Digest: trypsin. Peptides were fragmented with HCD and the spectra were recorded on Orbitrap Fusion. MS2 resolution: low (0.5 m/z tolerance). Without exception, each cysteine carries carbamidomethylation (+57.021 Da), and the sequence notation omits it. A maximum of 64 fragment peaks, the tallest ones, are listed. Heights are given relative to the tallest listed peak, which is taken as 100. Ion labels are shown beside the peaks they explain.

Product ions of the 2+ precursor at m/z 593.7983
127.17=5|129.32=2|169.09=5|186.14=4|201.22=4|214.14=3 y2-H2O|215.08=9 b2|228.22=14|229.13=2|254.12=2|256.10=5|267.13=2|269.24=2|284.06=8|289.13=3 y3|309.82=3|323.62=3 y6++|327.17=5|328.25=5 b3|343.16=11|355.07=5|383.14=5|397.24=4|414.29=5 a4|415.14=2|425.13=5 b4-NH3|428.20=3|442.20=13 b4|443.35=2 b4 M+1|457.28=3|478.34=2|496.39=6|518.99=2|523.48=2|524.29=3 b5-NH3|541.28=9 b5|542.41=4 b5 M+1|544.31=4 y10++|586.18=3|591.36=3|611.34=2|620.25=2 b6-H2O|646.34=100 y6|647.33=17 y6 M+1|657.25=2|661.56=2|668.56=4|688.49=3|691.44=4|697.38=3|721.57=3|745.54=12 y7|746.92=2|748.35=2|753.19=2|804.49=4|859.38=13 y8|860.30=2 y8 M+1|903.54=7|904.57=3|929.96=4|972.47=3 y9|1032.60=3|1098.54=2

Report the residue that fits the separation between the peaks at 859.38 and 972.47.
The interval measures 113.09 and matches leucine or isoleucine (L/I), residue mass 113.08.

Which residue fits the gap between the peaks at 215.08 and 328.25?
With a residue mass of 113.08, leucine or isoleucine (L/I) matches the gap of 113.17.

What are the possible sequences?
  VDLNVPMEGGR [near certain, 99%]

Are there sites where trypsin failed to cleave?
No.

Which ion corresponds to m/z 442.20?
m/z 442.20 is labelled b4, which refers to the first 4 residues (VDLN), charge 1+.

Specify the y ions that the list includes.
y3, y6, y7, y8, y9 and y10.